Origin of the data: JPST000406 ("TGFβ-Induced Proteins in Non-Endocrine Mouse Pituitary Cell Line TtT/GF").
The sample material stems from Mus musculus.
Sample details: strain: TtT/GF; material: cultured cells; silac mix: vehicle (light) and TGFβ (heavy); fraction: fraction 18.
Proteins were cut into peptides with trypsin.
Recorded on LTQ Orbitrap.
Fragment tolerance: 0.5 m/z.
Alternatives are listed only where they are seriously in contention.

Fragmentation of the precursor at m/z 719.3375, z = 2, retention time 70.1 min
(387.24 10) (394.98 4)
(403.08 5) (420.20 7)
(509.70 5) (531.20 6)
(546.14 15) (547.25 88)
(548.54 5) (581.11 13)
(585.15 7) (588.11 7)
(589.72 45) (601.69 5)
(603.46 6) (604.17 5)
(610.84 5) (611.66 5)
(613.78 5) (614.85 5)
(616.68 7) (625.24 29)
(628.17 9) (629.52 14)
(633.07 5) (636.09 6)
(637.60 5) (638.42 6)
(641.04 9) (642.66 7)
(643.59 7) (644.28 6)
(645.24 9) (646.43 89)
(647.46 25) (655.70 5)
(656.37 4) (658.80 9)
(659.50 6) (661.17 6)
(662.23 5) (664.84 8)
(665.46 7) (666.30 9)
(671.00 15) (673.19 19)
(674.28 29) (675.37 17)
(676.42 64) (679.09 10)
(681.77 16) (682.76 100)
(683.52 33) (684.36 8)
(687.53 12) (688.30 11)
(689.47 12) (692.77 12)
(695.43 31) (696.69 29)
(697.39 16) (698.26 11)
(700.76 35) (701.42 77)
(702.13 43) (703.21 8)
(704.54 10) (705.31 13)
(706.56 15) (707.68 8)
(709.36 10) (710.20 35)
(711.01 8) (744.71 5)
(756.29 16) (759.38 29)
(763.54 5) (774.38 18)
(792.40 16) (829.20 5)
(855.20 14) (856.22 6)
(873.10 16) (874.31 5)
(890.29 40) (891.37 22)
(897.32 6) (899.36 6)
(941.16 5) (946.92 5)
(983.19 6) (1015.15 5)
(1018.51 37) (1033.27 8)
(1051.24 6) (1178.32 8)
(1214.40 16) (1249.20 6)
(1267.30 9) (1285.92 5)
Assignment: STAC[Carbamidomethyl]QMLVC[Carbamidomethyl]YAK[Label:13C(6)]
Match confidence: 99%
Formula: C53[13C]6H98N16O19S3
Bond coverage: 9 of 11
Source protein: Importin-5 (Ipo5, Q8BKC5)
Residues: 679-690
Organism: Mus musculus
Stretches of unproven order: S1-T2, A11-K12
Peak identities: y3 = 387.24, b4 = 420.20, y8++ = 509.70, b5-NH3 = 531.20, y4 = 547.25, y9++ = 589.72, y10++ = 625.24, y5 = 646.43, y5 iso1 = 647.46, b6-H2O = 661.17, b6 = 679.09, parent-H2O++ = 710.20, y6 = 759.38, b7-H2O = 774.38, b7 = 792.40, y7 = 890.29, y8 = 1018.51, b10 = 1214.40